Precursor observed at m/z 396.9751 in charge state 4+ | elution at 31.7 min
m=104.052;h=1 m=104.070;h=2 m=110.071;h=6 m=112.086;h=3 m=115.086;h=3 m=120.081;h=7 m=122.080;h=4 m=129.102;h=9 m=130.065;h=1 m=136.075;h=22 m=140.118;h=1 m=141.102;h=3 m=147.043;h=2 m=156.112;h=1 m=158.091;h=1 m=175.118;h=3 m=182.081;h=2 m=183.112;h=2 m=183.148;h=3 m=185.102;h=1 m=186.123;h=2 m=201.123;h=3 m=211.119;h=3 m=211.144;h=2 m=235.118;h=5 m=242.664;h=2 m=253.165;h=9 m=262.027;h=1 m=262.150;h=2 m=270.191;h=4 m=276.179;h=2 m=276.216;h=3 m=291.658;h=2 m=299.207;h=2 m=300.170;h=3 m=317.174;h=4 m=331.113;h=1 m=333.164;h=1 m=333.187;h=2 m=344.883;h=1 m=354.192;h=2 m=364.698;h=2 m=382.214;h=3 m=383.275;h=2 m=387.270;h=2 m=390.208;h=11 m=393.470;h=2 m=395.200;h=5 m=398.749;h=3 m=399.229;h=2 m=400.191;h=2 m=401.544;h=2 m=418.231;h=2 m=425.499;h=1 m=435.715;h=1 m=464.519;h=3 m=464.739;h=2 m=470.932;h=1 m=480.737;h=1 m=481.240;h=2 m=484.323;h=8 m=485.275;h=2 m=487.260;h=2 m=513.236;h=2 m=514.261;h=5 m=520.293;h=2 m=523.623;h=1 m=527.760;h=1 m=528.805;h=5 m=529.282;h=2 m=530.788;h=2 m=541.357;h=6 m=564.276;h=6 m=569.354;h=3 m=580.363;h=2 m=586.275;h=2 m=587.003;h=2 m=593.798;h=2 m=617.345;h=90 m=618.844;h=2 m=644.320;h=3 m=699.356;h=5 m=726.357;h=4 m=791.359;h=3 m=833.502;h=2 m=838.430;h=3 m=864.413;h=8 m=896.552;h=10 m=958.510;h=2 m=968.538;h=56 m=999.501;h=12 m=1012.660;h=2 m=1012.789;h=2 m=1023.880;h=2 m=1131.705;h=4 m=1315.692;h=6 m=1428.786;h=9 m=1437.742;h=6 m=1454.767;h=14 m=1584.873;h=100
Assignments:
- y1 +R, 175.118
- y2 +S, 262.150
- y3 +A, 333.187
- y4 +G, 390.208
- y6 +AR, 617.345
- y8^2 +GD, 395.200
- y11^3 +WAR, 401.544
- y12 +L, 1315.692
- b2 +LR, 270.191
- b3 +L, 383.275
- b4 +W, 569.354
- b6^2 +AR, 398.749
- b8 +GD, 968.538
- b9^2 +A, 520.293
- b10^3 +R, 399.229
- y1-NH3, 158.091
- y5-NH3, 529.282
- y6-H2O^2, 300.170
- y9-NH3^2, 464.739
- y10-NH3, 999.501
- y13-NH3, 1454.767
- b2-NH3, 253.165
- a4, 541.357
- precursor, 1584.873
- int. ARGD, 400.191
- imm R-NH3, 112.086
Best hit: LRLWARGDARGASR
Chance of being right: 0.99
Lower-ranked matches: none found
Chemical formula: C67H113N27O18 | Backbone bonds with an ion: 10 of 13 | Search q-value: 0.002 | Observed mass: 1583.871 Da | Order not fixed by the main ion series: L1-R2, A5-R6, G7-D8

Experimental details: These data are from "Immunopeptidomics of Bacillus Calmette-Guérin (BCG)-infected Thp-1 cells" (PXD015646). The sample: organism: Homo sapiens infected with Mycobacterium bovis BCG; strain: THP-1; material: macrophage-like cells (PMA-differentiated); treatment: infection with BCG-GFP; extract: HLA class I-bound peptides (W6/32 immunoprecipitation); fraction: pooled odd HPLC fractions. The experiment did not involve protease digestion of the sample. Data acquired on Orbitrap Fusion Lumos.